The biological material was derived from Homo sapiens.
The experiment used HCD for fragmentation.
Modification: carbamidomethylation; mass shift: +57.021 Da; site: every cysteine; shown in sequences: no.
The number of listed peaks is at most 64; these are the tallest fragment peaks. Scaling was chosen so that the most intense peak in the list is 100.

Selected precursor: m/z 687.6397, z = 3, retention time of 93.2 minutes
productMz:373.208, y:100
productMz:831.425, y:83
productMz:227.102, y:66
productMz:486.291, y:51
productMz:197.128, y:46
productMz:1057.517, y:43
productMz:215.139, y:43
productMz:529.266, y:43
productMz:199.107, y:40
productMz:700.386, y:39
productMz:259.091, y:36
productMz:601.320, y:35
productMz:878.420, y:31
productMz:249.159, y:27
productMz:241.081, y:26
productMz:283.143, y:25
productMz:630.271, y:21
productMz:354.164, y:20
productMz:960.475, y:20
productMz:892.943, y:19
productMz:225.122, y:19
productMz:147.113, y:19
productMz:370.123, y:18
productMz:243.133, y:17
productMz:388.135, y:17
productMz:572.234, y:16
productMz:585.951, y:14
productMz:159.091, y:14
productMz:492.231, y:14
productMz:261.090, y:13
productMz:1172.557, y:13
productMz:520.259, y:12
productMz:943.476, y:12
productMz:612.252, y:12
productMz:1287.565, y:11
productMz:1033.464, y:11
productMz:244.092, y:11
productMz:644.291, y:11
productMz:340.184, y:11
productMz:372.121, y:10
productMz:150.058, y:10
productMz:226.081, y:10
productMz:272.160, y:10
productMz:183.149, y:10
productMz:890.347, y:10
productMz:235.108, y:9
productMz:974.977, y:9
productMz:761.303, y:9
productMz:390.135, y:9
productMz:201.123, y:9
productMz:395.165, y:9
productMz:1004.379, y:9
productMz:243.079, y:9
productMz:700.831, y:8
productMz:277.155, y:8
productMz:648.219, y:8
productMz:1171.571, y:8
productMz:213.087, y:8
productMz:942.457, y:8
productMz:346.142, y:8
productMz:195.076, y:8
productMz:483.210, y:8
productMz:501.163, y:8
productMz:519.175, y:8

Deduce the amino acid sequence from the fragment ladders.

The precursor ion (m/z 687.6397, charge 3+) has a neutral mass of 2059.897 Da.

y ladder, starting at 19.018 for water plus a proton, read from the C-terminus:
y1 147.113: +128.095 = K
y3 373.208: +226.095 = possibly E + P
y4 486.291: +113.083 = L/I
y5 601.320: +115.029 = D
y6 700.386: +99.066 = V
y7 831.425: +131.039 = M
y8 960.475: +129.050 = E
y9 1057.517: +97.042 = P
y10 1171.571: +114.054 = N
Subtracting the last y ion from MH+: 889.33 = residues left unassigned

With a proton (1.007) as the starting point, the b ladder from the N-terminus reads:
b2 243.133: +242.126 = possibly E + L/I, or K + N
b ion 630.271: +387.138 = residues left unassigned
b ion 761.303: +131.032 = M
b ion 890.347: +129.044 = E
b ion 1004.379: +114.032 = N

Reading, N- to C-terminus: [gap 242.126][gap 387.138]MENPEMVDL[gap 226.095]K (unresolved stretches are given as masses). Each L may be isoleucine.

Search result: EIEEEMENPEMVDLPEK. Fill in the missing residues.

242.126: EI, 242.127 by calculation
387.138: EEE, 387.128 by calculation
226.095: PE, 226.095 by calculation
Whole peptide: calculated 2059.897 Da, measured 2059.897.

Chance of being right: 99%
Annotated peaks:
147.113,y(1) +K
373.208,y(3) +PE
486.291,y(4) +L
601.320,y(5) +D
700.386,y(6) +V
831.425,y(7) +M
960.475,y(8) +E
1057.517,y(9) +P
529.266,y(9) 2+
1171.571,y(10) +N
243.133,b(2) +EI
630.271,b(5) +EEE
761.303,b(6) +M
890.347,b(7) +E
1004.379,b(8) +N
942.457,y(8)-H2O
520.259,y(9)-H2O 2+
225.122,b(2)-H2O
354.164,b(3)-H2O
483.210,b(4)-H2O
612.252,b(5)-H2O
215.139,a(2)
199.107,internal-PE-CO
226.081,internal-EN-H2O
227.102,internal-PE
241.081,internal-EE-H2O
243.079,internal-EM-H2O
244.092,internal-EN
259.091,internal-EE
261.090,internal-EM
340.184,internal-LPE
346.142,internal-MVD
370.123,internal-EEE-H2O
372.121,internal-EEM-H2O
388.135,internal-EEE
390.135,internal-EEM
519.175,internal-EEEM
572.234,internal-PEMVD